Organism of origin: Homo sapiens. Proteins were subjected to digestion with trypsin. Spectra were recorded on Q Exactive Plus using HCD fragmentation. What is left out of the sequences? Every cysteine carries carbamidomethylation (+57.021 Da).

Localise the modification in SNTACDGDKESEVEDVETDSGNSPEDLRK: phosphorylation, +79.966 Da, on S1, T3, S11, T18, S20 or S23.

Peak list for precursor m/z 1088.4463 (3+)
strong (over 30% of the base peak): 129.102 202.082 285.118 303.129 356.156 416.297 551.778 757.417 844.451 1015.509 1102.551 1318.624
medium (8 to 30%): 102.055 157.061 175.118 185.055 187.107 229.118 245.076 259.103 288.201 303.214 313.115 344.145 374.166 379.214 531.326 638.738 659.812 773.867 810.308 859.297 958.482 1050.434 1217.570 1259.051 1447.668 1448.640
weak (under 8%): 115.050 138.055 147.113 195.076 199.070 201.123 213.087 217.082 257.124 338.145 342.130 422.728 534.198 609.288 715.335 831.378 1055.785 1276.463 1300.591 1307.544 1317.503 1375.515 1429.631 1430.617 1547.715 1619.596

What is seen for y12++ at 659.812, y12 at 1318.624 and y13 at 1447.668 fits S11 and does not fit T18. Modification at S11 explains b3 at 303.129, b4 at 374.166 and b5 at 534.198; modification at T3 does not. The signal assigned to y10++ at 551.778, y10 at 1102.551 and y12 at 1318.624 is compatible with S11 and not with S20. The position is S11, as in SNTACDGDKES(ph)EVEDVETDSGNSPEDLRK.

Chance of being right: 0.99
Peaks accounted for: 416.297 = y3; 757.417 = y6; 202.082 = b2; 285.118 = b3-H2O; 1102.551 = y10; 551.778 = y10++; 1318.624 = y12; 356.156 = b4-H2O; 303.129 = b3; 129.102 = y1-H2O; 844.451 = y7; 1015.509 = y9; 810.308 = b15-H3PO4++; 1447.668 = y13; 659.812 = y12++; 1217.570 = y11; 303.214 = y2; 344.145 = internal VED; 531.326 = y4; 185.055 = b2-NH3; 245.076 = internal ED; 102.055 = immonium E; 229.118 = internal EV; 638.738 = b12-H3PO4++; 958.482 = y8; 374.166 = b4; 259.103 = internal SGN; 859.297 = b15++; 379.214 = y6++; 773.867 = y14++; 1259.051 = y23-H3PO4++; 201.123 = internal EV-CO; 715.335 = y13-H2O++; 199.070 = internal TD-H2O; 534.198 = b5; 1055.785 = parent-H3PO4+++; 342.130 = internal PED; 147.113 = y1; 609.288 = y11++; 1276.463 = b12-H3PO4; 831.378 = y15++; 1429.631 = y13-H2O; 217.082 = internal TD; 1619.596 = b15-H3PO4; 1375.515 = b26-H3PO4++; 422.728 = y7++; 1430.617 = y13-NH3